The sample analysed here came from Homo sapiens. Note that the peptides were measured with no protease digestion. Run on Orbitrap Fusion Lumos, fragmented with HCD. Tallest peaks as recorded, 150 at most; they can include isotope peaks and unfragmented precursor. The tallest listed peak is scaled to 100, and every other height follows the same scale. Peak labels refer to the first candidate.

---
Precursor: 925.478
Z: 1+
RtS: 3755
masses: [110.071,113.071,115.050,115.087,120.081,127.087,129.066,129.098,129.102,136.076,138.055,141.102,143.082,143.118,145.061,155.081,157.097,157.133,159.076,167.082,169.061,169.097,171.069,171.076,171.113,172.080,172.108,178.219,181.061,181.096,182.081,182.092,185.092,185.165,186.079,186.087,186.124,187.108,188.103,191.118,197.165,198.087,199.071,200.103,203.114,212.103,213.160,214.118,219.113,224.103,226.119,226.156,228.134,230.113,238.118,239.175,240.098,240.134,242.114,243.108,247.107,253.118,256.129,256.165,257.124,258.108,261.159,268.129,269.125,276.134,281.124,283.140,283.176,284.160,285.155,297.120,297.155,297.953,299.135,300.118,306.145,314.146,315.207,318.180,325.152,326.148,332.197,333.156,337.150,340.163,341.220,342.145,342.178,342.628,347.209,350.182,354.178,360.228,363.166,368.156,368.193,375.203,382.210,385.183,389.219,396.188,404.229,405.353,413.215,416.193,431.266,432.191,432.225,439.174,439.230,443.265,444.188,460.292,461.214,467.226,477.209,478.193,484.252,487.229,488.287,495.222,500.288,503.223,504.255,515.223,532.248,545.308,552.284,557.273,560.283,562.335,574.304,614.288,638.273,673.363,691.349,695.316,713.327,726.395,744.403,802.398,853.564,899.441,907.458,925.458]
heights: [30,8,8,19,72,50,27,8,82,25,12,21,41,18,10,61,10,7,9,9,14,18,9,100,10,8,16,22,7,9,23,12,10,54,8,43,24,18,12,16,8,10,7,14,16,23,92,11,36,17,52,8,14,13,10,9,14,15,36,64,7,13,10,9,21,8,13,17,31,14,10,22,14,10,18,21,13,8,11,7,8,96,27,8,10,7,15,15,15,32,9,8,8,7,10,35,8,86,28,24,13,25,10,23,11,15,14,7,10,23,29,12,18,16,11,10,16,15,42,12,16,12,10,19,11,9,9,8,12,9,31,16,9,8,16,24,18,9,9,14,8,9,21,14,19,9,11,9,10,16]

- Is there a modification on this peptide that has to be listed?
  No.

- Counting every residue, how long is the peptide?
  9 residues in total.

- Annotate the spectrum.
  182.081	y1 +Y
253.118	y2 +A
495.222	y5 +GGQ
713.327	y7 +FA
213.160	b2 +VI
360.228	b3 +F
431.266	b4 +A
488.287	b5 +G
545.308	b6 +G
673.363	b7 +Q
744.403	b8 +A
363.166	y3-H2O
478.193	y5-NH3
726.395	b8-H2O
185.165	a2
460.292	a5
186.087	int(AGG)
243.108	int(GGQ)
257.124	int(GQA)
276.134	int(FAG)
314.146	int(AGGQ)
332.197	int(IFA)
333.156	int(FAGG)
389.219	int(IFAG)
120.081	Imm-F
136.076	Imm-Y

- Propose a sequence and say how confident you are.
  - VIFAGGQAY: 99%

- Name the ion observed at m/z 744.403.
  mz=744.403; ion=b8; description=the first 8 residues (VIFAGGQA), charge 1+